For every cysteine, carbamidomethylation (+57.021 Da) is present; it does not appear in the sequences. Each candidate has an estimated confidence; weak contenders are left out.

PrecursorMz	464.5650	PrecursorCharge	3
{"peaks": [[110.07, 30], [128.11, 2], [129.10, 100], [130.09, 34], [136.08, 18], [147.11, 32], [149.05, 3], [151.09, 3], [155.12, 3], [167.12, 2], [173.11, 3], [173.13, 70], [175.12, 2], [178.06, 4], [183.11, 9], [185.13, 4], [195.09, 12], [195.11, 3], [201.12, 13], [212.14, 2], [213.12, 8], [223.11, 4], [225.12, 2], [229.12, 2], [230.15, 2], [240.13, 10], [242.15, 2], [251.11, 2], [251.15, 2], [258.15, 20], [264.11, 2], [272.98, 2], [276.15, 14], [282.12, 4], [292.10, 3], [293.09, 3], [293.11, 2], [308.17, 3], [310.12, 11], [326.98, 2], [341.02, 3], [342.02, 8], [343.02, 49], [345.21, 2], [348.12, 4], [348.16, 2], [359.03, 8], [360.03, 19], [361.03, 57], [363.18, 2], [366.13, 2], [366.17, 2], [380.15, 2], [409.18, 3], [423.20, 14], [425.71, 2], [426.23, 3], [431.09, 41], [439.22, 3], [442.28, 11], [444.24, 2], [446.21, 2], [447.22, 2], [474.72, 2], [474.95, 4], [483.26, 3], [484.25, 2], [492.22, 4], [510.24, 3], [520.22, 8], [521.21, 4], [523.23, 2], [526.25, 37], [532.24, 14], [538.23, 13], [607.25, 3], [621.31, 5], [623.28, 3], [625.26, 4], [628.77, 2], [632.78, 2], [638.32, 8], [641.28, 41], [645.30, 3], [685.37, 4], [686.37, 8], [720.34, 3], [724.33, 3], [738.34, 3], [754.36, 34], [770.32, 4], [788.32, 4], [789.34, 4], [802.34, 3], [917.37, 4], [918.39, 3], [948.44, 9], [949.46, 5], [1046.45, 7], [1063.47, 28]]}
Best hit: KTVN[Deamidated]GHLDSYEK
Certainty: almost certain, 99%
Alternatives: none
PTMs: deamidation on N4
Mass error: +0.2 ppm
Protein match: Suppressor of cytokine signaling 3 (SOCS3, O14543)
Residues: 195-206
Observed mass: 1390.673 Da
Order not fixed by the main ion series: K1-T2
Fragment ions:
| m/z | ion |
|---|---|
| 110.07 | H immonium |
| 129.10 | y1-H2O |
| 130.09 | y1-NH3 |
| 136.08 | Y immonium |
| 147.11 | y1 |
| 212.14 | b2-H2O |
| 213.12 | b2-NH3 |
| 230.15 | b2 |
| 258.15 | y2-H2O |
| 276.15 | y2 |
| 308.17 | int. GHL |
| 310.12 | int. N[Deamidated]GH |
| 348.12 | int. DSY-H2O |
| 366.13 | int. DSY |
| 380.15 | int. SYE |
| 409.18 | int. VN[Deamidated]GH |
| 423.20 | int. N[Deamidated]GHL |
| 426.23 | b4-H2O |
| 439.22 | y3 |
| 444.24 | b4 |
| 446.21 | y7(2+) |
| 474.72 | y8(2+) |
| 483.26 | b5-H2O |
| 484.25 | b5-NH3 |
| 523.23 | y9-H2O(2+) |
| 526.25 | y4 |
| 532.24 | y9(2+) |
| 623.28 | b11(2+) |
| 638.32 | b6 |
| 641.28 | y5 |
| 754.36 | y6 |
| 948.44 | y8 |
| 1046.45 | y9-NH3 |
| 1063.47 | y9 |

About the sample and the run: Source species: Homo sapiens. Protease for the digest: trypsin. Precursors were fragmented using HCD.